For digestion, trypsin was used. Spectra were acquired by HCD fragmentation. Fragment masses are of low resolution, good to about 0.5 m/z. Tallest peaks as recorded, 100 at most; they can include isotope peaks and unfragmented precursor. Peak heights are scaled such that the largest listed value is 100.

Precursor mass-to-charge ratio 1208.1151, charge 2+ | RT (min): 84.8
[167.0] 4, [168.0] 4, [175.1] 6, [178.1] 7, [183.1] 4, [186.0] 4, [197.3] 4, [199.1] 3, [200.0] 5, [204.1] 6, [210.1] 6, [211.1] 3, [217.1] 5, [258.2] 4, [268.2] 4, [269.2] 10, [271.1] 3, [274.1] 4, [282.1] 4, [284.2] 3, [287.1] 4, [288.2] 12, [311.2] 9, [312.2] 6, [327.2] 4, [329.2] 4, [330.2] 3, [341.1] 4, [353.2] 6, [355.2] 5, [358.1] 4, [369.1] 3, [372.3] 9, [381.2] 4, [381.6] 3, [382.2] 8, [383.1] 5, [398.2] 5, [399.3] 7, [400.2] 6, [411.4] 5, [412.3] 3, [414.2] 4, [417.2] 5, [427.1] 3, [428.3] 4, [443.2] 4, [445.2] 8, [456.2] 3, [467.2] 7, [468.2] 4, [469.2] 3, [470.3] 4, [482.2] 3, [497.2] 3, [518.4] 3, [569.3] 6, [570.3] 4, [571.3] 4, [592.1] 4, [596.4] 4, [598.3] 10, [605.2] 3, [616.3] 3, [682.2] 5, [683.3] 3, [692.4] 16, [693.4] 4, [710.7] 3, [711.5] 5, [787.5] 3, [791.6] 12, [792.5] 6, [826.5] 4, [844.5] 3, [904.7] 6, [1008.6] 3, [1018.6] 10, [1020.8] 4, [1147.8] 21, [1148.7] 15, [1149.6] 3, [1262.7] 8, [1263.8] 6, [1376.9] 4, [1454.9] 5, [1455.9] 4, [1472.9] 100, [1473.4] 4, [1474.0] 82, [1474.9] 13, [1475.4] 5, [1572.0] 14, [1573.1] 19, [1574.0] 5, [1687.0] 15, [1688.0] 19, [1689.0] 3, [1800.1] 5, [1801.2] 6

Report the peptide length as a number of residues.
Residue count: 23.

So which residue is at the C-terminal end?
Arginine, symbol R.

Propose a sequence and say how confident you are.
GAASLSEIDVPLDENIVSSTEIR
P(correct): 99%
Close rivals: none close

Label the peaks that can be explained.
m/z 1472.9: y13
m/z 1147.8: y10
m/z 1688.0: y15 isotope
m/z 692.4: y6
m/z 1148.7: y10 isotope
m/z 1687.0: y15
m/z 1572.0: y14
m/z 288.2: y2
m/z 791.6: y7
m/z 598.3: b7-H2O
m/z 1018.6: y9
m/z 269.2: b4-H2O
m/z 372.3: a5
m/z 1262.7: y11
m/z 399.3: y3-H2O
m/z 175.1: y1
m/z 1801.2: y16 isotope
m/z 792.5: y7 isotope
m/z 1263.8: y11 isotope
m/z 904.7: y8
m/z 711.5: b8-H2O
m/z 1454.9: y13-H2O
m/z 1800.1: y16
m/z 826.5: b9-H2O
m/z 693.4: y6 isotope
m/z 287.1: b4
m/z 616.3: b7
m/z 518.4: y4
m/z 844.5: b9

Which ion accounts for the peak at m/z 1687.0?
The peak at m/z 1687.0 is the ion y15, which here means the last 15 residues (DVPLDENIVSSTEIR), charge 1+.

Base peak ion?
The ion y13 accounts for m/z 1472.9: the last 13 residues (PLDENIVSSTEIR), charge 1+.

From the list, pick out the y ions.
y1, y2, y4, y6, y7, y8, y9, y10, y11, y13, y14, y15 and y16.

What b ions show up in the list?
b4, b7 and b9.